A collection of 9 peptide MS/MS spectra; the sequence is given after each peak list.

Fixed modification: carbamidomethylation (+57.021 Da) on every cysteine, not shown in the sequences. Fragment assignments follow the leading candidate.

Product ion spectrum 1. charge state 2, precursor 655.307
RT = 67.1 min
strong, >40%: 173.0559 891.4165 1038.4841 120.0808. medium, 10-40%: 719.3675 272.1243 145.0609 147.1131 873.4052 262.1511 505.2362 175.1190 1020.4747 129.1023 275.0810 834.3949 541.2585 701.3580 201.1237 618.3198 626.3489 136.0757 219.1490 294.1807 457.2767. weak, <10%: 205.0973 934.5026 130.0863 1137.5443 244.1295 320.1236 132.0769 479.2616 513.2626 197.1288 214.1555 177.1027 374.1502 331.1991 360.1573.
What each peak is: immonium F = 120.0808 | a1 = 145.0609 | b1 = 173.0559 | y1 = 175.1190 | internal FG-28 = 177.1027 | internal FG = 205.0973 | a2 = 244.1295 | y2 = 262.1511 | b2 = 272.1243 | internal FGD = 320.1236 | y4 = 505.2362 | y5 = 618.3198 | y6-18 = 701.3580 | y6 = 719.3675 | y7 = 834.3949 | y8-18 = 873.4052 | y8 = 891.4165 | y9-18 = 1020.4747 | y9 = 1038.4841 | y10 = 1137.5443
Candidates, best first:
1. [+43.0058]-EVFGDTLNESR | 99%
Molecular formula: C54H84N16O22
Intensity explained: 72%

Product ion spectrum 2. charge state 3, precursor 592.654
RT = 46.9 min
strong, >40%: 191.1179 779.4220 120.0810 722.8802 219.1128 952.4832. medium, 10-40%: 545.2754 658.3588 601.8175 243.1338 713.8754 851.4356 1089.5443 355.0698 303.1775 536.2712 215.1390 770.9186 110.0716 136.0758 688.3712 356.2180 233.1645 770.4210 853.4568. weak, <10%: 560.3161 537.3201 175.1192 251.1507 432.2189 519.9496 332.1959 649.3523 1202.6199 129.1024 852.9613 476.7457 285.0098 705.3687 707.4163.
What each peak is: immonium H = 110.0716 | immonium F = 120.0810 | immonium Y = 136.0758 | y1 = 175.1192 | a2 = 191.1179 | internal LE-28 = 215.1390 | b2 = 219.1128 | internal LE = 243.1338 | internal LH = 251.1507 | y2 = 303.1775 | b3 = 332.1959 | internal LEI = 356.2180 | y3 = 432.2189 | y7^2 = 476.7457 | y12^3 = 519.9496 | y8-18^2 = 536.2712 | y8^2 = 545.2754 | y4 = 560.3161 | y9^2 = 601.8175 | y10-18^2 = 649.3523 | y10^2 = 658.3588 | y5 = 688.3712 | y11-18^2 = 713.8754 | y11^2 = 722.8802 | y12-18^2 = 770.4210 | y12-18^2 M+1 = 770.9186 | y12^2 = 779.4220 | y6 = 851.4356 | y13^2 = 852.9613 | y13^2 M+1 = 853.4568 | y7 = 952.4832 | y8 = 1089.5443 | y9 = 1202.6199
Candidates, best first:
1. AFLEILHTYQKEQR | 99%
Molecular formula: C81H126N22O23
Intensity explained: 93%
Source protein: Paired amphipathic helix protein Sin3a (SIN3A, Q96ST3)
Species: Homo sapiens

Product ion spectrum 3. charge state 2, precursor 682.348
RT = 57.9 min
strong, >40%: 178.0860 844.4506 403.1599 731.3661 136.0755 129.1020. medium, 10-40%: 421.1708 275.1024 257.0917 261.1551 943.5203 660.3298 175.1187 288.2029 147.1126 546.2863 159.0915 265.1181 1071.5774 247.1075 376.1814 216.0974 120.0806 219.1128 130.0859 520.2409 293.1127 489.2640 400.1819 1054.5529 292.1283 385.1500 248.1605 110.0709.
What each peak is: y1-18 = 129.1020 | y1-17 = 130.0859 | immonium Y = 136.0755 | y1 = 147.1126 | a1 = 178.0860 | internal SQ = 216.0974 | y2 = 261.1551 | a2 = 265.1181 | b2-18 = 275.1024 | b2 = 293.1127 | y3 = 376.1814 | internal NGLD = 400.1819 | b3-18 = 403.1599 | b3 = 421.1708 | y4 = 489.2640 | b4 = 520.2409 | y5 = 546.2863 | y6 = 660.3298 | y7 = 731.3661 | y8 = 844.4506 | y9 = 943.5203 | y10-17 = 1054.5529 | y10 = 1071.5774
Candidates, best first:
1. [+42.0106]-YSQVLANGLDNK | 99%
Molecular formula: C59H94N16O21
Intensity explained: 79%
Source protein: Small ribosomal subunit protein uS13 (RPS18, P62269)
Species: Homo sapiens

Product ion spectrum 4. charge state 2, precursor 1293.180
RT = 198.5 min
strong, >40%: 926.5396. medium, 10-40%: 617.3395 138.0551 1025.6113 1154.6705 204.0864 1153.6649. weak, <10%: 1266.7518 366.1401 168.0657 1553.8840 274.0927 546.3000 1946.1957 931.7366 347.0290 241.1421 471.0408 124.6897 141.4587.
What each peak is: y5 = 546.3000 | y6 = 617.3395 | y9 = 926.5396 | y10 = 1025.6113 | y11 = 1153.6649 | y11 M+1 = 1154.6705 | y12 = 1266.7518 | y15 = 1553.8840
Candidates, best first:
1. TSIEDQDELSSLLQVPLVAGTVNR selected as M+1 | 90%
Molecular formula: C110H186N30O41
Intensity explained: 69%
Source protein: Eukaryotic translation initiation factor 6 (EIF6, P56537)
Species: Homo sapiens

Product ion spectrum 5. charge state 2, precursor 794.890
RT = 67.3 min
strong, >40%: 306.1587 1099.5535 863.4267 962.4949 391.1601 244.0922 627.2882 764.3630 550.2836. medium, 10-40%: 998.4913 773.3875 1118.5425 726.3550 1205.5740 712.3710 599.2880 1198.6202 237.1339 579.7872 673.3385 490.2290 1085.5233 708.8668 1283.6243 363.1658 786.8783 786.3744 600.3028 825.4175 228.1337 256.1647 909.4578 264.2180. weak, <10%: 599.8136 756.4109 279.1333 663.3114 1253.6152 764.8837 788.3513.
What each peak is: internal VH = 237.1339 | b2 = 244.0922 | y2 = 306.1587 | a3 = 363.1658 | b3 = 391.1601 | b4 = 490.2290 | y9^2 = 550.2836 | a5 = 599.2880 | y10^2 = 599.8136 | b5 = 627.2882 | y5 = 663.3114 | y12^2 = 708.8668 | b6 = 726.3550 | y6 = 764.3630 | precursor-17^2 = 786.3744 | precursor-17^2 M+1 = 786.8783 | b7 = 825.4175 | y7 = 863.4267 | y8 = 962.4949 | y9 = 1099.5535 | y10 = 1198.6202 | b11 = 1283.6243
Candidates, best first:
1. [+43.0058]-EAFVHVVTLEDMR | 99%
Molecular formula: C69H109N19O22S
Intensity explained: 72%
Source protein: RNA-binding protein 12 (RBM12, Q9NTZ6)
Species: Homo sapiens

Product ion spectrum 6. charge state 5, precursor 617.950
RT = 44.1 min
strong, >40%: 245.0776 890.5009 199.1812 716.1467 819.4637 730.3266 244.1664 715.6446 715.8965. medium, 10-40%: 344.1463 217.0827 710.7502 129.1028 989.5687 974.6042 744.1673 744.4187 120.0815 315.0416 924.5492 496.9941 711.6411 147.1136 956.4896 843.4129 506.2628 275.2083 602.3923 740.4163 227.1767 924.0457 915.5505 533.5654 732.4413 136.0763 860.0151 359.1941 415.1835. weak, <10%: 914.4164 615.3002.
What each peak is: immonium F = 120.0815 | y1-18 = 129.1028 | y1 = 147.1136 | a2 = 199.1812 | b2 = 227.1767 | y6^3 = 244.1664 | y2 = 275.2083 | y5 = 602.3923 | y18^3 = 710.7502 | y14^2 = 860.0151 | y15^2 = 924.0457 | y15^2 M+1 = 924.5492 | b8 = 956.4896 | y8 = 974.6042
Candidates, best first:
1. LIGRTWNDPSVQQDIKFLPFKVVEKK | 90%
Molecular formula: C144H229N37O38
Intensity explained: 32%
Source protein: Endoplasmic reticulum chaperone BiP (HSPA5, P11021)
Species: Homo sapiens

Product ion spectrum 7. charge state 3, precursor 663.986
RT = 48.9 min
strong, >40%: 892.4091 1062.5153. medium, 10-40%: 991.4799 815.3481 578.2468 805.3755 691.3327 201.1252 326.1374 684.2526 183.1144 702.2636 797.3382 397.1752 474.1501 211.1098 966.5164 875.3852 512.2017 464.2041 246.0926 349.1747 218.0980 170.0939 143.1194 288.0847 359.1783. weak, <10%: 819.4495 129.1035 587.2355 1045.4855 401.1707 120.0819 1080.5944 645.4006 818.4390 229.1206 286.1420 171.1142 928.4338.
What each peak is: y1-18 = 129.1035 | internal AV-28 = 143.1194 | internal AV = 171.1142 | a2 = 201.1252 | b2-18 = 211.1098 | b2 = 229.1206 | internal VDA = 286.1420 | internal DGD = 288.0847 | b3-18 = 326.1374 | y3 = 349.1747 | b4-18 = 397.1752 | internal VDAD = 401.1707 | y4 = 464.2041 | b5-18 = 512.2017 | y5 = 578.2468 | b6 = 587.2355 | b7-18 = 684.2526 | y6 = 691.3327 | b7 = 702.2636 | b8-18 = 797.3382 | y7 = 805.3755 | b8 = 815.3481 | y8-17 = 875.3852 | y8 = 892.4091 | b9 = 928.4338 | y9 = 991.4799 | y10-17 = 1045.4855 | y10 = 1062.5153
Candidates, best first:
1. EVDADGDLIAVSNLNDSDK | 99%
Molecular formula: C81H132N22O36
Intensity explained: 82%
Source protein: Gasdermin-E (GSDME, O60443)
Species: Homo sapiens

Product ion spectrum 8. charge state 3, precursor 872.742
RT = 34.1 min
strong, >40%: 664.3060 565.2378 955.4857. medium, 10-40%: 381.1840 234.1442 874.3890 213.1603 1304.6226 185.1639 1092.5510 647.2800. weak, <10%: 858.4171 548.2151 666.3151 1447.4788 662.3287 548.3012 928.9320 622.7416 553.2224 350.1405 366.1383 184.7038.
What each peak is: y2 = 234.1442 | b6^2 = 381.1840 | b4-17 = 548.2151 | y5 = 548.3012 | b4 = 565.2378 | b5-17 = 647.2800 | b5 = 664.3060 | b7 = 858.4171 | y8 = 955.4857 | y9 = 1092.5510 | y11 = 1304.6226
Candidates, best first:
1. [+43.0058]-RSYDVPPPPMEPDHPFYSNISK | 90%
Molecular formula: C118H170N30O36S
Intensity explained: 72%

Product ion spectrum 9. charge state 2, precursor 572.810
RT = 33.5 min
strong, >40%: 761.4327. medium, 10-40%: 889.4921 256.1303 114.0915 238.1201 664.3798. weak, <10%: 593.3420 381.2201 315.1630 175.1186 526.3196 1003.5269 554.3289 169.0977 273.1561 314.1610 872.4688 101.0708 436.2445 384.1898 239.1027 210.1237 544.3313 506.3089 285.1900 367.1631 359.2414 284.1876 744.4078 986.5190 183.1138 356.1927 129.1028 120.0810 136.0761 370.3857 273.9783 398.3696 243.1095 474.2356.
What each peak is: immonium Q = 101.0708 | a1 = 114.0915 | immonium F = 120.0810 | internal PA = 169.0977 | y1 = 175.1186 | b2-18 = 238.1201 | b2-17 = 239.1027 | internal NQ = 243.1095 | b2 = 256.1303 | a3 = 356.1927 | y3 = 359.2414 | b3-17 = 367.1631 | y7^2 = 381.2201 | b3 = 384.1898 | y8-18^2 = 436.2445 | internal PASFA = 474.2356 | y4 = 506.3089 | y5 = 593.3420 | y6 = 664.3798 | y7-17 = 744.4078 | y7 = 761.4327 | y8-17 = 872.4688 | y8 = 889.4921 | y9 = 1003.5269
Candidates, best first:
1. [+42.0106]-VNQPASFAIR | 99%
Molecular formula: C51H81N15O15
Intensity explained: 79%
Source protein: Filamin-B (FLNB, O75369)
Species: Homo sapiens

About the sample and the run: The specimen is from Homo sapiens. Protein cleavage by trypsin. Fragmentation used: HCD.